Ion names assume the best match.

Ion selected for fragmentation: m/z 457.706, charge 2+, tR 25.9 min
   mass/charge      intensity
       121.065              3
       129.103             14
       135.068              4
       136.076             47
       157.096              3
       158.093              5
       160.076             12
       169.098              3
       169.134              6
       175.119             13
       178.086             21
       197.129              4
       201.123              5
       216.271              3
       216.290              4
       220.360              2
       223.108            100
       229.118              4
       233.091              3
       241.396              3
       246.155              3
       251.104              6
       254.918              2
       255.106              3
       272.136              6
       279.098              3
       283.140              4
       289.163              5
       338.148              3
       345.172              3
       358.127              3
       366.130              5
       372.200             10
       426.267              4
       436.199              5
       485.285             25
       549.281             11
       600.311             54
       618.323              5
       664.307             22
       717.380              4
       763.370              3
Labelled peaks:
  175.12 y1
  289.16 y2
  436.20 y3
  549.28 y4
  664.31 y5
  251.10 b2
  366.13 b3
  158.09 y1-17
  272.14 y2-17
  372.20 y3-64
  485.29 y4-64
  600.31 y5-64
  763.37 y6-64
  233.09 b2-18
  223.11 a2
  201.12 DL-28 internal
  229.12 DL internal
  279.10 YD internal
  136.08 Y immonium
Putative peptide: SYDLM(+15.99)NR
ID confidence: 0.99
PTMs: oxidation on M5
Calculated monoisotopic mass: 913.3964 Da
Intensity explained: 74%
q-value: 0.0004
Measured neutral mass: 913.397 Da
Termini: one end was not made by the enzyme
Stretches of unproven order: S1-Y2

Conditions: The sample: material: conidial surface peptides (trypsin shaving); medium: potato dextrose agar. Protease for the digest: trypsin. Source instrument: Q Exactive HF.